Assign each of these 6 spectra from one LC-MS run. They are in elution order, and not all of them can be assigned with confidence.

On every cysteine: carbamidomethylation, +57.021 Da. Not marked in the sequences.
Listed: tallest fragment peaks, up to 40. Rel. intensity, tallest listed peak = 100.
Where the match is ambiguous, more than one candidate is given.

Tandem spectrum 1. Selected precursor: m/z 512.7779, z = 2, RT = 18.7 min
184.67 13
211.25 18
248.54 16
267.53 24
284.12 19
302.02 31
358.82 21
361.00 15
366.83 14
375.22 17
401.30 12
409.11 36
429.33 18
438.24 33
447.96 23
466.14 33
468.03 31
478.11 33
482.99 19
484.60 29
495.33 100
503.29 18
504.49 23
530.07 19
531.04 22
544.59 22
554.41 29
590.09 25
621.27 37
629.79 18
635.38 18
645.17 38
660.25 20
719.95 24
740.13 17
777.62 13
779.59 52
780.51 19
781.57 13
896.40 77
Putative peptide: KCDYVLVK
Reliability: 90%
Molecular formula: C46H77N11O13S | Share of listed intensity explained: 11% | Organism: Trichococcus patagoniensis | Measured neutral mass: 1023.541 Da
Fragment ions: 896.40 -> y7; 621.27 -> y5

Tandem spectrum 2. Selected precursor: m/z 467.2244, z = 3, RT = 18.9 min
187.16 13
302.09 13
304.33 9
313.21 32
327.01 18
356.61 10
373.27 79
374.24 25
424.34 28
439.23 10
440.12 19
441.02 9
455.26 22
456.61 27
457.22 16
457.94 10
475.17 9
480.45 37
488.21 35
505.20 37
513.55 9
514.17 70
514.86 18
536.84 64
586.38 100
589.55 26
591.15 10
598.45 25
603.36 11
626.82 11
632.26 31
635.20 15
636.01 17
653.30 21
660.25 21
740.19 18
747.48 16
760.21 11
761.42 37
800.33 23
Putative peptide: FGPHTLSGDDPTR
Reliability: 99%
Molecular formula: C60H90N18O21 | Share of listed intensity explained: 40% | Organism: Trichococcus patagoniensis | Measured neutral mass: 1398.651 Da
Fragment ions: 373.27 -> y3; 514.17 -> b10++; 505.20 -> b10-H2O++; 488.21 -> y4; 456.61 -> b9++; 598.45 -> y11++; 660.25 -> y6; 653.30 -> b6; 740.19 -> b7; 327.01 -> b6++; 187.16 -> y3++ or b2-H2O; 302.09 -> b3; 603.36 -> y5; 626.82 -> y12++; 439.23 -> b4

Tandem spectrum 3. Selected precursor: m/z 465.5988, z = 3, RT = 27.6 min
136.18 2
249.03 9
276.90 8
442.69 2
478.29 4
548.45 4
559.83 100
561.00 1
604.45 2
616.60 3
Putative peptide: YLYAPALVSNKR
Reliability: 90%
Molecular formula: C65H103N17O17 | Share of listed intensity explained: 86% | Organism: Trichococcus patagoniensis | Measured neutral mass: 1393.775 Da
Fragment ions: 559.83 -> y10++; 249.03 -> a2; 478.29 -> y9++; 616.60 -> y11++

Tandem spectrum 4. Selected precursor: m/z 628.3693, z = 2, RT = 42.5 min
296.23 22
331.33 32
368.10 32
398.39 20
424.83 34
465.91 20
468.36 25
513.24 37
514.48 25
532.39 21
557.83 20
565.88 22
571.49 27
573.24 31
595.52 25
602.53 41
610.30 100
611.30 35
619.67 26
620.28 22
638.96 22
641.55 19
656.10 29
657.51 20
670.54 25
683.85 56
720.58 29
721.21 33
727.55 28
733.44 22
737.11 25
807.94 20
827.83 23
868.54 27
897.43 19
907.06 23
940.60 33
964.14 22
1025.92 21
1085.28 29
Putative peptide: ETIGQLIAVGVR
Reliability: 75%
Lower-ranked matches: something else - 25%
Measured neutral mass: 1254.724 Da
Fragment ions: 513.24 -> y10++; 331.33 -> y3; 727.55 -> y7; 619.67 -> p-H2O++

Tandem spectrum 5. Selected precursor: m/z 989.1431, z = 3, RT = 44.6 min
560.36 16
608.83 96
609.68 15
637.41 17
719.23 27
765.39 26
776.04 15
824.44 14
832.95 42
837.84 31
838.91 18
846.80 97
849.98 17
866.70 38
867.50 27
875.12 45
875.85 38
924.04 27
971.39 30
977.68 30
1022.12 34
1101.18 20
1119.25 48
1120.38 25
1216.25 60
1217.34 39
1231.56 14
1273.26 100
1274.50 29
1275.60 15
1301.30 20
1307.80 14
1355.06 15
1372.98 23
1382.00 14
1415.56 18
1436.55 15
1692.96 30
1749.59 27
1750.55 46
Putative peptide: AFDLGITHFDLANNYGPPPGSAEETFGK
Reliability: 90%
Molecular formula: C135H193N33O43 | Share of listed intensity explained: 72% | Organism: Trichococcus patagoniensis | Measured neutral mass: 2964.407 Da
Fragment ions: 1273.26 -> y13; 846.80 -> b15++; 608.83 -> y12++; 1216.25 -> y12; 1119.25 -> y11; 875.12 -> b16++; 832.95 -> y16++; 1217.34 -> y12 13C; 1022.12 -> y10; 837.84 -> b15-H2O++; 719.23 -> y14++; 924.04 -> b17++; 1749.59 -> b16; 765.39 -> b14++; 1120.38 -> y11 13C; 1372.98 -> b26-NH3++ or b26-H2O++; 1301.30 -> b12; 1101.18 -> y11-H2O; 1415.56 -> b13; 849.98 -> y8-H2O; 637.41 -> y13++; 560.36 -> y11++; 1436.55 -> y14; 776.04 -> y15++; 1382.00 -> b26++; 1231.56 -> y23++

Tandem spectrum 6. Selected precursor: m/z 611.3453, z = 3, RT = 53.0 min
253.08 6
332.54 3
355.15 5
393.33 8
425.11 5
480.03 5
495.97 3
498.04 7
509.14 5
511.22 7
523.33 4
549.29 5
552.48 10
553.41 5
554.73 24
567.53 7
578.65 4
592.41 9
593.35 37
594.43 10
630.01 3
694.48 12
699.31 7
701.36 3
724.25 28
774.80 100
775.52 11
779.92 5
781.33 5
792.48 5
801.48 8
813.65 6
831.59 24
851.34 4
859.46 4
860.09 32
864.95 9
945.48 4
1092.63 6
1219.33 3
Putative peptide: LGITDINEFVDILNKK
Reliability: 90%
Molecular formula: C83H138N20O26 | Share of listed intensity explained: 46% | Organism: Trichococcus patagoniensis | Measured neutral mass: 1831.014 Da
Fragment ions: 774.80 -> y13++; 860.09 -> y15++; 724.25 -> y12++; 831.59 -> y14++; 554.73 -> y14+++

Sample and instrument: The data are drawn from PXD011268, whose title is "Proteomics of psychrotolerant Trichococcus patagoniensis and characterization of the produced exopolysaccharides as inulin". In terms of species, the sample is from Trichococcus patagoniensis. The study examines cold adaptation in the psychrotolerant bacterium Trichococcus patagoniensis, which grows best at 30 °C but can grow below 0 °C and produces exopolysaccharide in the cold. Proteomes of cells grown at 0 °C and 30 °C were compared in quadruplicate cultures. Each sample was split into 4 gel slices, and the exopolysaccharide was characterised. Conditions of this sample: strain: DSM 18806T; material: cells; treatment: growth at 30 °C; extract: French press lysate, in-gel tryptic digest; fraction: gel slice c. For digestion, trypsin was used. MS2 spectra: CID, acquired on LTQ Orbitrap. The fragment scans are low resolution (about ±0.5 m/z).